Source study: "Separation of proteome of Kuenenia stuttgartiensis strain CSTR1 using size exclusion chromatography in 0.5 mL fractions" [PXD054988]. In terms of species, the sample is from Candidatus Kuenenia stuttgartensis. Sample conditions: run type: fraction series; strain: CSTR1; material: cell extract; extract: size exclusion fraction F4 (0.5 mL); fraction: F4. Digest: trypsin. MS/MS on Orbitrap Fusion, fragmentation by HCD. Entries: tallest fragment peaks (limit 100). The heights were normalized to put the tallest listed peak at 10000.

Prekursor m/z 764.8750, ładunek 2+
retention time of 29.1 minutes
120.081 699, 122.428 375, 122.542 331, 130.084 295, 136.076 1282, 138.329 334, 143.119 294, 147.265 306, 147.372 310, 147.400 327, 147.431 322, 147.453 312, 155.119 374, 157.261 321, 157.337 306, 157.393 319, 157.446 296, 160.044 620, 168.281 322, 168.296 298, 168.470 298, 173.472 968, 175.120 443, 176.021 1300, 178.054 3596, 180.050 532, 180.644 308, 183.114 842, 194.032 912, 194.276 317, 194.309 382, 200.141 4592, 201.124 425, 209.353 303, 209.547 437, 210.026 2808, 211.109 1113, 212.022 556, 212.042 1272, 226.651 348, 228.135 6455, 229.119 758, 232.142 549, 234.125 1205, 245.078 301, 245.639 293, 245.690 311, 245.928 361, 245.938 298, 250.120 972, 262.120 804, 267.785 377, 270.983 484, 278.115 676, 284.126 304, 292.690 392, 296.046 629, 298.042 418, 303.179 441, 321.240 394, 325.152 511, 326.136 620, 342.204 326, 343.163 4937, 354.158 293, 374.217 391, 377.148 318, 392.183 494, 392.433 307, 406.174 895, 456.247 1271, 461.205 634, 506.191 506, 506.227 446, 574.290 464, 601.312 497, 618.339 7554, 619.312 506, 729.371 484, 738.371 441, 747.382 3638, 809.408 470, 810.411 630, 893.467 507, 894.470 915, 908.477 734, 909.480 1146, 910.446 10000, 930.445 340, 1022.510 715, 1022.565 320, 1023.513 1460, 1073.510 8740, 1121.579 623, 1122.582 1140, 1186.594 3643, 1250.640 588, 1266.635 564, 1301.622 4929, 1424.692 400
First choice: NLDLYYEPFAAGR
Match probability: 99%
Mods: none | Chemical formula: C71H101N17O21 | Error: -0.2 ppm | Share of listed intensity explained: 60% | Source protein: Putative thyroid hormone sulfotransferase (KsCSTR_39700, Q1PUG5) | Protein positions: 25-37 | Organism: Kuenenia stuttgartiensis | Neutral mass: 1527.735 Da | Order not fixed by the main ion series: N1-L2, P8-F9
Fragment ions:
120.081 → imm(F)
136.076 → imm(Y)
175.120 → y1
200.141 → a2
201.124 → int(LD-28)
211.109 → b2-17
228.135 → b2
229.119 → int(LD)
232.142 → y2
303.179 → y3
325.152 → b3-18
326.136 → b3-17
342.204 → int(LDL)
343.163 → b3
374.217 → y4
392.183 → int(DLY)
456.247 → b4
601.312 → y6-17
618.339 → y6
619.312 → b5
729.371 → y7-18
747.382 → y7
910.446 → y8
1073.510 → y9
1186.594 → y10
1301.622 → y11
Likely interfering peptide: NFDEIVAFSEVEK [z=2] - b2 262.120, b3 377.148, b4 506.191, y6 738.371, y7 809.408, y8 908.477